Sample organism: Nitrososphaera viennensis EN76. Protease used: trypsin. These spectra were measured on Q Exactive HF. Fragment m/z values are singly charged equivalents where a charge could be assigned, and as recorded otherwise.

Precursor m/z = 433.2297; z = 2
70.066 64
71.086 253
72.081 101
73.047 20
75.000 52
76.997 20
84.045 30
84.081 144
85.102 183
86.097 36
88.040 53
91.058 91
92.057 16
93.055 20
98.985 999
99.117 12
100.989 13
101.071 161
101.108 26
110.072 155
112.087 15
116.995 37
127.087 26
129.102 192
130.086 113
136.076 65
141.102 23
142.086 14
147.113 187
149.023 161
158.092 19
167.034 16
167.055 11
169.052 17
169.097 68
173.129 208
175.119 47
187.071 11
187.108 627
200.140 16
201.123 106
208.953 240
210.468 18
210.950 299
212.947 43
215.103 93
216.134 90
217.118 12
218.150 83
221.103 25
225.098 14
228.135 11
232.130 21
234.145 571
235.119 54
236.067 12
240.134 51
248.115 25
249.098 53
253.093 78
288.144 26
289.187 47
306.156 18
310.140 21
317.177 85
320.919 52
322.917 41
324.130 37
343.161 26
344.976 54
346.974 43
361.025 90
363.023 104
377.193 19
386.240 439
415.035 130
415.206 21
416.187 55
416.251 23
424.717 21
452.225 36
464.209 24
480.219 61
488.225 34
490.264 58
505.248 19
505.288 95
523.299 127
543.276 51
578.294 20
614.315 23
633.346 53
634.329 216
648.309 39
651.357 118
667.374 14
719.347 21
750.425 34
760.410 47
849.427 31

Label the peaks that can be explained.
70.07 imm. P
72.08 imm. V
84.05 imm. Q-17
84.08 imm. K-17
88.04 a1
101.07 imm. Q
101.11 imm. K
110.07 imm. H
129.10 y1-18
130.09 y1-17
147.11 y1
187.11 a2
200.14 y2-18
201.12 y2-17
215.10 b2
218.15 y2
240.13 internal PAA
289.19 y3
306.16 internal HPA
343.16 b3
377.19 internal HPAA
386.24 y4
424.72 parent-17^2
452.23 a4
480.22 b4
523.30 y5
634.33 y6-17
648.31 b6
651.36 y6
719.35 b7
750.43 y7

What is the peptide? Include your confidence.
DVQHPAAK (firm, 99%)

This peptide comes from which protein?
Archaeal thermosome (ths5, A0A060HJE7), residues 77 to 84 (shared; other genes: 3).

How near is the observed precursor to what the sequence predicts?
Against the calculated m/z of 433.2300, the error is -0.6 ppm.